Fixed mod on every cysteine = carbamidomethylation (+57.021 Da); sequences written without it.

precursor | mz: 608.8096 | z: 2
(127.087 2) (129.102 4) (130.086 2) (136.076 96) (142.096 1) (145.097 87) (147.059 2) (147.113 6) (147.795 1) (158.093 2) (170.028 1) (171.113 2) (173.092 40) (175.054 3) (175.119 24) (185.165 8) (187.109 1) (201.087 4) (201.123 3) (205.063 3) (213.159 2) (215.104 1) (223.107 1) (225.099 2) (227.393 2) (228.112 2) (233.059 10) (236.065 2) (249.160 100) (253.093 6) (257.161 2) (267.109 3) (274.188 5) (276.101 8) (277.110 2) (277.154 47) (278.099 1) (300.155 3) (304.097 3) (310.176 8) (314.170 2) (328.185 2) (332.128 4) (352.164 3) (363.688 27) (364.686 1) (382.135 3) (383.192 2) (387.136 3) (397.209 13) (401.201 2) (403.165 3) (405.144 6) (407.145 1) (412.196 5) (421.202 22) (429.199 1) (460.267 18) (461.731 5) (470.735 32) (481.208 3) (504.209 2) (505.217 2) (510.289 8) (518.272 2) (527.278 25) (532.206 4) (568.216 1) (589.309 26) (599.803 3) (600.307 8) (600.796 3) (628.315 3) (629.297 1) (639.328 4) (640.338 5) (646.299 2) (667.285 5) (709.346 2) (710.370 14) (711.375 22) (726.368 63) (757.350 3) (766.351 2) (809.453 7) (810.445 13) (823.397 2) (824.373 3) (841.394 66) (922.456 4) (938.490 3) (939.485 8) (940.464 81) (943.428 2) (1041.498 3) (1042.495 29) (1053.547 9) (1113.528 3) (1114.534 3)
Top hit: YLVDHEWVR (99%)
Molecular formula: C57H81N15O15; Intensity explained: 67%; Cleavages seen: 8 of 8; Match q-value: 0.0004; Species: Escherichia coli; Stretches of unproven order: none
Explained peaks:
m/z 136.076: imm(Y)
m/z 158.093: y1-NH3
m/z 175.119: y1
m/z 185.165: internal LV-CO
m/z 187.109: internal VD-CO
m/z 213.159: internal LV
m/z 215.104: internal VD
m/z 225.099: internal DH-CO
m/z 249.160: a2
m/z 253.093: internal DH
m/z 257.161: y2-NH3
m/z 267.109: internal HE
m/z 274.188: y2
m/z 277.154: b2
m/z 328.185: internal LVD
m/z 352.164: internal VDH
m/z 363.688: y5²⁺
m/z 382.135: internal DHE
m/z 412.196: y6-H2O²⁺
m/z 421.202: y6²⁺
m/z 460.267: y3
m/z 461.731: y7-H2O²⁺
m/z 470.735: y7²⁺
m/z 481.208: internal VDHE
m/z 518.272: y8-H2O²⁺
m/z 527.278: y8²⁺
m/z 568.216: internal DHEW
m/z 589.309: y4
m/z 599.803: precursor-H2O²⁺
m/z 628.315: b5
m/z 709.346: y5-NH3
m/z 726.368: y5
m/z 757.350: b6
m/z 824.373: y6-NH3
m/z 841.394: y6
m/z 922.456: y7-H2O
m/z 940.464: y7
m/z 943.428: b7
m/z 1042.495: b8
m/z 1053.547: y8

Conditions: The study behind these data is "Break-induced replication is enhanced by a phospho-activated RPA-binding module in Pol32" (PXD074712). The study's record names Escherichia coli and Saccharomyces cerevisiae. Sample conditions: material: recombinant Trx-Pol32 RBM (aa 248-264) fusion protein expressed in E. coli; treatment: in vitro kinase reaction with TAP-tagged Cka2. Protease: trypsin. Tandem mass spectra were obtained on Orbitrap Exploris 480 by means of HCD fragmentation.